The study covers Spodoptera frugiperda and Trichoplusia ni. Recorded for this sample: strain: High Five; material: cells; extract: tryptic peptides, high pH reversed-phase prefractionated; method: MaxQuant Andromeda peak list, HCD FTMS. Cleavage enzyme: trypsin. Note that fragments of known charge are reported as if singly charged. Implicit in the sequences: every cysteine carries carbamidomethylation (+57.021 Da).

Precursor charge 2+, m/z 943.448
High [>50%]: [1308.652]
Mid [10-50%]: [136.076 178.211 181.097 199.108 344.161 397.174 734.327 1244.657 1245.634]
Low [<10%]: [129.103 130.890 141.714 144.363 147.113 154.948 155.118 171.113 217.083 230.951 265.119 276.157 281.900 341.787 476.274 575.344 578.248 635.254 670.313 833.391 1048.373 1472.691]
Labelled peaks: 147.11 -> y1 +K, 276.16 -> y2 +E, 476.27 -> y4 +SI, 575.34 -> y5 +V, 1308.65 -> y12, 217.08 -> b2 +TD, 578.25 -> b5 +PTY, 129.10 -> y1-H2O, 1244.66 -> y12-CH4SO, 397.17 -> b4-H2O, 171.11 -> int PT-CO, 181.10 -> int PT-H2O, 199.11 -> int PT, 265.12 -> int TY, 635.25 -> int PAGFM(ox)D, 136.08 -> immonium Y
Suggested sequence: TDPTYPAGFM(ox)DVVSIEK (90%)
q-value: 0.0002